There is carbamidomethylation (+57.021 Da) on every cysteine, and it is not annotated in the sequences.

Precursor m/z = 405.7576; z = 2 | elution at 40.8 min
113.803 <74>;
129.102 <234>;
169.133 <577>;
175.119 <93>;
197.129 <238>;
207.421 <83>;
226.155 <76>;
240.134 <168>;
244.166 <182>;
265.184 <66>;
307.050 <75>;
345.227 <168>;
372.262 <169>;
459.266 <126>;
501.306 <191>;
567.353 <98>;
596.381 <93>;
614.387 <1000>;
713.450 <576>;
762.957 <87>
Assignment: PVIEKPK 90%; alternatively PVALSVPK 5%
The evidence is split between these peptides.
Calculated mass: 809.5011 Da
Mass error: -0.5 ppm
Explained intensity: 79%
Backbone bonds with an ion: 5 of 6
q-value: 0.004
Marked peaks for the first candidate:
129.102  y1-H2O
169.133  a2
197.129  b2
226.155  y2-H2O
244.166  y2
372.262  y3
501.306  y4
567.353  b5
596.381  y5-H2O
614.387  y5
713.450  y6

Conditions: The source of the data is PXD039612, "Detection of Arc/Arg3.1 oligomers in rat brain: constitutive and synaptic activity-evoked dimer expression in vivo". Species sampled: Rattus norvegicus. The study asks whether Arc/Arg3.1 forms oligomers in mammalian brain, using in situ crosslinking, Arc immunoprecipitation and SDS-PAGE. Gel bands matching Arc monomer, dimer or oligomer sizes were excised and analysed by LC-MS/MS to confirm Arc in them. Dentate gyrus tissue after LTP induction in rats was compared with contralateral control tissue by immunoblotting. Proteolysis was carried out with trypsin. These are HCD spectra acquired on Orbitrap Exploris 480.